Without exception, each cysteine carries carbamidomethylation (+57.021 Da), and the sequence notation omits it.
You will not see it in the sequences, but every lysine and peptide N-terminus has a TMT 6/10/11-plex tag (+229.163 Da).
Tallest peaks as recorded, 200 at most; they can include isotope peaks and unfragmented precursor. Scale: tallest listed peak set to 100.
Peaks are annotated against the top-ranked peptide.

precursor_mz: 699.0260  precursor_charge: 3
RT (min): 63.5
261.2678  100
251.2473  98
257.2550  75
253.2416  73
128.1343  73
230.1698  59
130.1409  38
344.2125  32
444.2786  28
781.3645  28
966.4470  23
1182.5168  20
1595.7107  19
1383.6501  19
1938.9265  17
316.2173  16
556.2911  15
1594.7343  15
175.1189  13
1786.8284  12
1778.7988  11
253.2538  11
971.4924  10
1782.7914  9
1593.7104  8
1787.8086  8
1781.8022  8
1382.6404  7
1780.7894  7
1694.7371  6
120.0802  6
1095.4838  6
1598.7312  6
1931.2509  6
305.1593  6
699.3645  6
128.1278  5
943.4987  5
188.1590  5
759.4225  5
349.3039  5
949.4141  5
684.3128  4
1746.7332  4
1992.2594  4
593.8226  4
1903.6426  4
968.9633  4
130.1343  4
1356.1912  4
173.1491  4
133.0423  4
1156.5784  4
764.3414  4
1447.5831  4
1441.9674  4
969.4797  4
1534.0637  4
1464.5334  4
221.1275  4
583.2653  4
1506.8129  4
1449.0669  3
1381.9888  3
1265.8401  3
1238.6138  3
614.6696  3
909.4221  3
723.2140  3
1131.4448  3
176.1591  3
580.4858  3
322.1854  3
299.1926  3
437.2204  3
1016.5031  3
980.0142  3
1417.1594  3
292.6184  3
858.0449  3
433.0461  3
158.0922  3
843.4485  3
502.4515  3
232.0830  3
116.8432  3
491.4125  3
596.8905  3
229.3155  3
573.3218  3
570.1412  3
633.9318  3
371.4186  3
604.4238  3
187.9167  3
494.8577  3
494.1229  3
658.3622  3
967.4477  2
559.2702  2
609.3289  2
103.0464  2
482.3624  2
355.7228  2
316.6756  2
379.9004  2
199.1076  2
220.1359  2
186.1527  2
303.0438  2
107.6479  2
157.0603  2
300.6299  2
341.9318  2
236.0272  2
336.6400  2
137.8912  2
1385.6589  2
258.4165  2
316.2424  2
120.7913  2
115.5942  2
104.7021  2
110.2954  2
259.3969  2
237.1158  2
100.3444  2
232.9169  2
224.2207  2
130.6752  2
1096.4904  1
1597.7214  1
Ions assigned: 120.0802 -> immonium F, 128.1278 -> reporter, 128.1343 -> reporter, 130.1343 -> reporter, 130.1409 -> reporter, 133.0423 -> immonium C(cam), 158.0922 -> y1-NH3, 175.1189 -> y1, 230.1698 -> cleaved tag, 305.1593 -> y2-NH3, 316.2173 -> a1, 322.1854 -> y2, 344.2125 -> b1, 556.2911 -> b3, 583.2653 -> y4, 593.8226 -> b7++, 684.3128 -> y5, 764.3414 -> y6-NH3, 781.3645 -> y6, 909.4221 -> y7, 949.4141 -> y8-NH3, 966.4470 -> y8, 967.4477 -> y8 isotope, 1095.4838 -> y9, 1096.4904 -> y9 isotope, 1182.5168 -> y10
Top candidate: NPDKSEGQPTCTFR - 0.99
Modified residues: only the fixed ones | Calculated mass: 2094.0570 Da | Cleavages seen: 11 of 13 | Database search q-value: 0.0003 | Protein: Uncharacterized protein (MGAL_10B087526, A0A8B6CI94) | Organism: Mytilus galloprovincialis | Order not fixed by the main ion series: P2-D3, C11-T12

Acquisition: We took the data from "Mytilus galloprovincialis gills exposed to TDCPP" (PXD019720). The sample was sourced from Mytilus galloprovincialis. The sample: run type: fraction series; material: gills; mixed conditions: control, solvent control (acetone) and TDCPP 10 µg/L at 7 and 28 days; extract: high pH reversed-phase peptide fraction; fraction: fraction 4. The proteins underwent trypsin digestion. Instrument = LTQ Orbitrap Elite.